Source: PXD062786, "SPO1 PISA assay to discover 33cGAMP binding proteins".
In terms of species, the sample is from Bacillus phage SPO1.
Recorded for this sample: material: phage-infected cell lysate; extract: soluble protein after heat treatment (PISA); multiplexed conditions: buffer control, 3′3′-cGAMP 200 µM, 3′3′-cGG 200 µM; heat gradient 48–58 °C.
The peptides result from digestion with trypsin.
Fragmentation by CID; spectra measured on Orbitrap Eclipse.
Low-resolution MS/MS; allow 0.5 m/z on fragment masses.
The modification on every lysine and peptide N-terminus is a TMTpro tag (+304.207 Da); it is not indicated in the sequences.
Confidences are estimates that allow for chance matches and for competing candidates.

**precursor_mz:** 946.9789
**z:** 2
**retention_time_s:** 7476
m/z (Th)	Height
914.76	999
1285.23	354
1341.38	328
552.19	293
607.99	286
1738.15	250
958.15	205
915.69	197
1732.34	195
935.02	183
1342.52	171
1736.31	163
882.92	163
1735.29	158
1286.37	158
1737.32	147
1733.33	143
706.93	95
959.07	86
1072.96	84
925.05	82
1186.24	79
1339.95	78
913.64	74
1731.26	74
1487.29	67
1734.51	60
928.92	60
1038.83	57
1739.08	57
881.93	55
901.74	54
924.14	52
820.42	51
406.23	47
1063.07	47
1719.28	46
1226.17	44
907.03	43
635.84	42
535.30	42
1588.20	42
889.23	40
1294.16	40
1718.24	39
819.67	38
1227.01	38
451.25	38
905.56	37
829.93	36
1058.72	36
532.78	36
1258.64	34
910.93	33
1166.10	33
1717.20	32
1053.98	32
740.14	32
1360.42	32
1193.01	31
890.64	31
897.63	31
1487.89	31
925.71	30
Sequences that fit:
* TSDVIDQYDTYIR [very strong, 99%]
Modified residues: only the fixed ones
Elemental formula: C77[13C]7H130N18[15N]2O29
Calculated monoisotopic mass: 1891.9488 Da
Precursor error: -2.9 ppm
Bond coverage: 7 of 12
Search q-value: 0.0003
Peak annotations:
552.19 → y4
607.99 → b3
706.93 → b4
935.02 → b6
958.15 → y7
959.07 → y7 13C
1063.07 → b7
1186.24 → y9
1226.17 → b8
1227.01 → b8 13C
1285.23 → y10
1286.37 → y10 13C
1341.38 → b9
1342.52 → b9 13C
1487.29 → y12